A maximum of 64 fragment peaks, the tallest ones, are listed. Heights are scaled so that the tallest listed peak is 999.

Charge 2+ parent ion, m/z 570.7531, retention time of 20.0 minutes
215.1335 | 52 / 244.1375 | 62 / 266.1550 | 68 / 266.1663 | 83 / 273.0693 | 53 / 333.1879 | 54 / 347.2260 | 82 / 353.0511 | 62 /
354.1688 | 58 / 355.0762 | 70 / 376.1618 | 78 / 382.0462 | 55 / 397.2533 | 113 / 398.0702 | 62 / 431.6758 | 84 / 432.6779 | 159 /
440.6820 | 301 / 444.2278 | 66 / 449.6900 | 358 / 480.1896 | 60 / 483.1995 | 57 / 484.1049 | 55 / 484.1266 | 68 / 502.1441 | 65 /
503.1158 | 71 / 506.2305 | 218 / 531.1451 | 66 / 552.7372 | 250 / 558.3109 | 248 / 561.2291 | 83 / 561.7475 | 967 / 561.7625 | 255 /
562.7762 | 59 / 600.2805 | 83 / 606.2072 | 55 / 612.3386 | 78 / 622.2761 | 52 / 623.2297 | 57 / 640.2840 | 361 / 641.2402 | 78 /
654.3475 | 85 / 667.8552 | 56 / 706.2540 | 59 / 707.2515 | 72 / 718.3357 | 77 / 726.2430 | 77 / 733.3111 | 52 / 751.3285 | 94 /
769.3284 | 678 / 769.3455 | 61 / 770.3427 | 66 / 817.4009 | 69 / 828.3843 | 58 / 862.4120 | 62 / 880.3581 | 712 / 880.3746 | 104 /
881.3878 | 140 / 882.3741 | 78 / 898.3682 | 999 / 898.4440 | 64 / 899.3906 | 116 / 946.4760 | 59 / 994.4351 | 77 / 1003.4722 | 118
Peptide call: EIEEY(+79.97)IHK (very high)
Modifications: phosphorylation on Y5 | Calculated monoisotopic mass: 1139.4900 Da | Mass error: +1.4 ppm | Share of listed intensity explained: 55% | Backbone bonds with an ion: 5 of 7 | From protein: Exosome RNA helicase MTR4 (MTREX, P42285) | Residues: 639-646 | Residues the ladder does not order: I6-K8
Peak assignments:
354.1688	b3-H2O
376.1618	y5-H2O 2+
397.2533	y3
440.6820	y6-H2O 2+
449.6900	y6 2+
506.2305	y7 2+
561.7475	precursor-H2O 2+
622.2761	y4-H2O
640.2840	y4
726.2430	b5-H2O
769.3284	y5
880.3581	y6-H2O
898.3682	y6
994.4351	y7-NH3

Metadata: Species of origin: Homo sapiens. Sample details: strain: HEK293T; material: cell lysate; extract: TiO2 phosphopeptide enrichment. Digestion of the proteins employed trypsin.